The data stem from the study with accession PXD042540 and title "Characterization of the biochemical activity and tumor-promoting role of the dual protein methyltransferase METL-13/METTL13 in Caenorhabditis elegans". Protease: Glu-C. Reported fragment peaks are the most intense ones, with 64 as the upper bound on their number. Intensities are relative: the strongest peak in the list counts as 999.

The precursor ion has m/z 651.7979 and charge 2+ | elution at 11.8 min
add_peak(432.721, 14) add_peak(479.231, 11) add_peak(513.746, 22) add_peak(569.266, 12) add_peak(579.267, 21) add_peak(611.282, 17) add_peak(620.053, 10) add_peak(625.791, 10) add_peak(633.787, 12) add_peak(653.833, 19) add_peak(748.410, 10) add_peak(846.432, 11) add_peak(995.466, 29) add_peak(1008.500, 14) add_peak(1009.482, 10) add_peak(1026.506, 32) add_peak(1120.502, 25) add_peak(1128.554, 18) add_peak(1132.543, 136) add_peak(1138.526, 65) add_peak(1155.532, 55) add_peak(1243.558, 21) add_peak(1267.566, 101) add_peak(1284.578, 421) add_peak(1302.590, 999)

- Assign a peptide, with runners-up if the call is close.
  [Acetyl]-QHAKLQDYEE - fairly high, 85%

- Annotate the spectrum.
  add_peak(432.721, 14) [unassigned] add_peak(479.231, 11) [unassigned] add_peak(513.746, 22) [b8^2] add_peak(569.266, 12) [b9-H2O^2] add_peak(579.267, 21) [unassigned] add_peak(611.282, 17) [unassigned] add_peak(620.053, 10) [unassigned] add_peak(625.791, 10) [unassigned] add_peak(633.787, 12) [unassigned] add_peak(653.833, 19) [unassigned] add_peak(748.410, 10) [b6] add_peak(846.432, 11) [unassigned] add_peak(995.466, 29) [y8] add_peak(1008.500, 14) [b8-H2O] add_peak(1009.482, 10) [b8-NH3] add_peak(1026.506, 32) [b8] add_peak(1120.502, 25) [unassigned] add_peak(1128.554, 18) [unassigned] add_peak(1132.543, 136) [y9] add_peak(1138.526, 65) [b9-NH3] add_peak(1155.532, 55) [b9] add_peak(1243.558, 21) [unassigned] add_peak(1267.566, 101) [unassigned] add_peak(1284.578, 421) [unassigned] add_peak(1302.590, 999) [prec]

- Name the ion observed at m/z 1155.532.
  The peak at m/z 1155.532 is assigned to b9, which represents the first 9 residues (QHAKLQDYE), charge 1+.

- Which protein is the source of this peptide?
  TropoNin T (tnt-3, A0A4V6M4Y3), residues 921 to 930.

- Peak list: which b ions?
  b6, b8 and b9.

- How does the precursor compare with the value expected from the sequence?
  By calculation the m/z is 651.8017, which means an error of -5.8 ppm.